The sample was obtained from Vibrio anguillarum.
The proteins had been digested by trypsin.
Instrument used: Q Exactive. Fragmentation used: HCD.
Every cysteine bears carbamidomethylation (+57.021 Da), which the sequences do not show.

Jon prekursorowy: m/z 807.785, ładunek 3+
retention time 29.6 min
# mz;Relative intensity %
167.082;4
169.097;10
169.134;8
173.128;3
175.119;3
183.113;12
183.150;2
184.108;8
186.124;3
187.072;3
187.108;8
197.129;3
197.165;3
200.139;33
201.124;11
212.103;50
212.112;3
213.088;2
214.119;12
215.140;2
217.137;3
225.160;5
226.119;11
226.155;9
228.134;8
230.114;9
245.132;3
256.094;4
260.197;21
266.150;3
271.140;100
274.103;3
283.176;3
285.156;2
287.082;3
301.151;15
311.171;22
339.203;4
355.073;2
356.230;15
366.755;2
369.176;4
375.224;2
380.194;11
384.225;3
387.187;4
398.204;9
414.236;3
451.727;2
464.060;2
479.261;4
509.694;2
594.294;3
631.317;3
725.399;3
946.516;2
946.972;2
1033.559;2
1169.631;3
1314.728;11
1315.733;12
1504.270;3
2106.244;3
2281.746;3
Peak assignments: {"y2": 260.197, "y3": 375.224, "y8": 946.516, "y9": 1033.559, "y12": 1314.728, "b3": 271.140, "b4": 384.225, "a4": 356.230, "int(NVS)": 301.151, "int(PNV)": 311.171, "int(PNVS)": 398.204, "int(SVNL)": 414.236, "y12 13C": 1315.733}
Peptide candidates:
#1 GVNLPNVSVNLPALSEKDKADLK, probability 0.90
Modified residues: none
Protein: Pyruvate kinase (pykF, A0A289G957)
Taxon: Vibrio anguillarum
Precursor neutral mass: 2420.333 Da